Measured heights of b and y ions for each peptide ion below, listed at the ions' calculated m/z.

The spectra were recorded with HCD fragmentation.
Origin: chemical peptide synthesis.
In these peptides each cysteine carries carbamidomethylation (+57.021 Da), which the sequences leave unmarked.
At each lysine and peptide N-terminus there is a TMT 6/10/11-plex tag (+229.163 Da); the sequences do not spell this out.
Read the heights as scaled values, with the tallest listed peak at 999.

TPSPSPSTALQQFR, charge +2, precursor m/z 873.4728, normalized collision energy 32
* 175.119   190 [y1]
* 322.187   30 [y2]
* 331.218   999 [b1]
* 450.246   30 [y3]
* 515.303   200 [b3]
* 524.283   90 [y9 2+]
* 567.799   20 [y10 2+]
* 578.305   30 [y4]
* 616.325   90 [y11 2+]
* 659.841   20 [y12 2+]
* 691.389   40 [y5]
* 699.387   110 [b5]
* 708.367   160 [y13 2+]
* 762.426   40 [y6]
* 863.473   30 [y7]
* 883.472   20 [b7]
* 950.505   30 [y8]
* 984.520   30 [b8]
* 1047.558   170 [y9]
* 1055.557   60 [b9]
* 1134.590   50 [y10]
* 1168.641   50 [b10]
* 1231.643   230 [y11]
* 1296.700   40 [b11]
* 1318.675   60 [y12]
* 1415.728   819 [y13]
* 1424.758   20 [b12]
* 1571.827   30 [b13]

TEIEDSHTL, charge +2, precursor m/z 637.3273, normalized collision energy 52
* 132.102   50 [y1]
* 233.150   30 [y2]
* 331.218   280 [b1]
* 460.260   999 [b2]
* 573.345   270 [b3]
* 702.387   180 [b4]
* 817.414   420 [b5]
* 904.446   30 [b6]

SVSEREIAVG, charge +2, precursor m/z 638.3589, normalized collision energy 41
* 175.108   307 [y2]
* 246.145   38 [y3]
* 317.202   596 [b1]
* 394.727   884 [b5 2+]
* 416.271   634 [b2]
* 459.248   960 [b6 2+]
* 503.303   557 [b3]
* 515.790   519 [b7 2+]
* 551.309   999 [b8 2+]
* 600.843   250 [b9 2+]
* 632.345   749 [b4]
* 644.373   557 [y6]
* 773.415   115 [y7]
* 860.447   346 [y8]
* 917.489   77 [b6]
* 959.516   230 [y9]
* 1030.573   58 [b7]

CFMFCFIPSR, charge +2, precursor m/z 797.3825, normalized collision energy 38
* 175.119   999 [y1]
* 262.151   100 [y2]
* 359.204   949 [y3]
* 390.201   689 [b1]
* 472.288   140 [y4]
* 537.269   440 [b2]
* 619.356   140 [y5]
* 668.310   709 [b3]
* 779.387   220 [y6]
* 815.378   579 [b4]
* 926.455   300 [y7]
* 975.409   729 [b5]
* 1057.496   210 [y8]
* 1122.477   669 [b6]
* 1204.564   460 [y9]
* 1235.561   270 [b7]

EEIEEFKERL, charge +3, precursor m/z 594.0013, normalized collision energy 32
* 461.290   500 [y5 2+]
* 525.811   999 [y6 2+]
* 730.382   500 [b4]
* 746.900   500 [b8 2+]

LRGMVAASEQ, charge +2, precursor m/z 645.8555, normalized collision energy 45
* 147.076   999 [y1]
* 276.119   35 [y2]
* 343.254   174 [b1]
* 363.151   23 [y3]
* 393.747   337 [b5 2+]
* 429.265   639 [b6 2+]
* 464.784   314 [b7 2+]
* 508.300   151 [b8 2+]
* 556.377   46 [b3]
* 572.821   23 [b9 2+]
* 687.417   244 [b4]
* 786.486   302 [b5]
* 857.523   290 [b6]
* 928.560   81 [b7]
* 1015.592   58 [b8]
* 1144.635   23 [b9]

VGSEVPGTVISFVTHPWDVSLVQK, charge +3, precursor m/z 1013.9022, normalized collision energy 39
* 329.239   90 [b1]
* 376.276   470 [y1]
* 473.292   180 [b3]
* 504.334   450 [y2]
* 602.335   410 [b4]
* 603.403   260 [y3]
* 701.403   999 [b5]
* 716.487   100 [y4]
* 803.519   230 [y5]
* 855.477   50 [b7]
* 902.587   200 [y6]
* 956.525   290 [b8]
* 1017.614   200 [y7]
* 1042.591   50 [y16 2+]
* 1055.593   310 [b9]
* 1168.677   140 [b10]
* 1203.693   80 [y8]
* 1255.710   60 [b11]
* 1300.746   609 [y9]
* 1437.805   50 [y10]

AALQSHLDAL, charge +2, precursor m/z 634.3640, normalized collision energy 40
* 132.102   30 [y1]
* 203.139   50 [y2]
* 301.207   140 [b1]
* 372.244   380 [b2]
* 419.243   340 [b6 2+]
* 475.785   80 [b7 2+]
* 485.328   559 [b3]
* 533.298   529 [b8 2+]
* 568.309   20 [y5]
* 568.817   40 [b9 2+]
* 613.387   909 [b4]
* 700.419   999 [b5]
* 837.478   40 [b6]

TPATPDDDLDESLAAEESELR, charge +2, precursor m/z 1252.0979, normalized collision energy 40
* 175.119   450 [y1]
* 288.203   500 [y2]
* 331.218   999 [b1]
* 417.246   60 [y3]
* 428.271   20 [b2]
* 499.308   420 [b3]
* 504.278   350 [y4]
* 600.355   390 [b4]
* 633.320   300 [y5]
* 762.363   110 [y6]
* 812.435   100 [b6]
* 833.400   160 [y7]
* 904.437   210 [y8]
* 927.462   70 [b7]
* 1017.521   130 [y9]
* 1042.489   180 [b8]
* 1104.553   360 [y10]
* 1155.573   40 [b9]
* 1233.596   729 [y11]
* 1270.600   60 [b10]
* 1348.623   160 [y12]
* 1399.643   40 [b11]
* 1461.707   430 [y13]
* 1486.675   30 [b12]
* 1576.734   280 [y14]
* 1691.761   180 [y15]
* 1806.788   30 [y16]
* 1903.840   170 [y17]

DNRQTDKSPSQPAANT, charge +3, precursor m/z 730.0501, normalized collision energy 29
* 120.066   64 [y1]
* 234.108   255 [y2]
* 305.146   64 [y3]
* 308.174   64 [b3 2+]
* 345.197   531 [b1]
* 372.204   43 [b4 2+]
* 422.727   43 [b5 2+]
* 473.235   383 [y5]
* 480.241   765 [b6 2+]
* 658.870   106 [b7 2+]
* 702.386   170 [b8 2+]
* 794.428   170 [b10 2+]
* 858.457   999 [b11 2+]
* 906.984   64 [b12 2+]
* 922.477   638 [y15 2+]
* 942.502   425 [b13 2+]
* 959.474   64 [b6]
* 978.021   531 [b14 2+]
* 1035.042   106 [b15 2+]
* 1229.669   170 [y10]

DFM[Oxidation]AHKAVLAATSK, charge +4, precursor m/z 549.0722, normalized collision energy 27
* 282.681   87 [y3 2+]
* 376.276   174 [y1]
* 402.223   217 [b6 3+]
* 424.202   43 [b5 2+]
* 425.902   521 [b7 3+]
* 458.925   999 [b8 3+]
* 463.308   434 [y2]
* 496.620   912 [b9 3+]
* 520.299   912 [b10 3+]
* 543.978   652 [b11 3+]
* 564.355   434 [y3]
* 577.660   174 [b12 3+]
* 635.393   261 [y4]
* 673.942   43 [y9 2+]
* 687.884   43 [b8 2+]
* 706.430   217 [y5]
* 744.426   43 [b9 2+]
* 779.944   43 [b10 2+]
* 815.463   43 [b11 2+]
* 819.514   130 [y6]